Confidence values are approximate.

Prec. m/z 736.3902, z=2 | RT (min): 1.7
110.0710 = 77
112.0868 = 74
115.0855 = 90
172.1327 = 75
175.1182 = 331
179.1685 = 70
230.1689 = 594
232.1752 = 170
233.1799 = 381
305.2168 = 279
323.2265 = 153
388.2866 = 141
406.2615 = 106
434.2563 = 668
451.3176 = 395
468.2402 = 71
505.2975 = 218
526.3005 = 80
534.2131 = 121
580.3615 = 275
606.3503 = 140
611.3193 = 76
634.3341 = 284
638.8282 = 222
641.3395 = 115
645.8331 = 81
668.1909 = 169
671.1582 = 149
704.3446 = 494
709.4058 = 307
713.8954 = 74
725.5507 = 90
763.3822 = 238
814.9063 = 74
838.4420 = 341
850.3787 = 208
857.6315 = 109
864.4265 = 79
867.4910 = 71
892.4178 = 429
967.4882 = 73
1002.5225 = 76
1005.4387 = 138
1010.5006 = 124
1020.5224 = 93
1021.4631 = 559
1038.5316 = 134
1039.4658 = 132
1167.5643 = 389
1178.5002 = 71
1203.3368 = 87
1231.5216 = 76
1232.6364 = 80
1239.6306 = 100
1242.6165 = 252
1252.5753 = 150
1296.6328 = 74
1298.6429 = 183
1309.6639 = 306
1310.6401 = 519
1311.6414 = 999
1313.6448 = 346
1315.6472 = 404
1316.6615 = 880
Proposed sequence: (+304.21)-EAEEEEK(+304.21)
Confidence: almost certain
Error: -2.8 ppm | Explained intensity: 30% | Precursor neutral mass: 1470.766 Da
Annotation: 406.26 -> a1, 434.26 -> b1, 451.32 -> y1, 505.30 -> b2, 580.36 -> y2, 606.35 -> a3, 634.33 -> b3, 709.41 -> y3, 763.38 -> b4, 838.44 -> y4, 864.43 -> a5, 892.42 -> b5, 967.49 -> y5, 1020.52 -> y6-H2O, 1021.46 -> b6, 1038.53 -> y6

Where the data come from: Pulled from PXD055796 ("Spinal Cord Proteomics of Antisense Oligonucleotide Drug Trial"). Sample source (organism): Homo sapiens. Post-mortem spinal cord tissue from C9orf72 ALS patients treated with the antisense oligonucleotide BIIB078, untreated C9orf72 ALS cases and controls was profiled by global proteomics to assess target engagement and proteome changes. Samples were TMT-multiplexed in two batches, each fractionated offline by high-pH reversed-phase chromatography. Conditions of this sample: run type: fraction series; material: spinal cord tissue; extract: high-pH reversed-phase peptide fraction; fraction: 24. Digested with trypsin. For these measurements the instrument was Orbitrap Astral and fragmentation was done by HCD.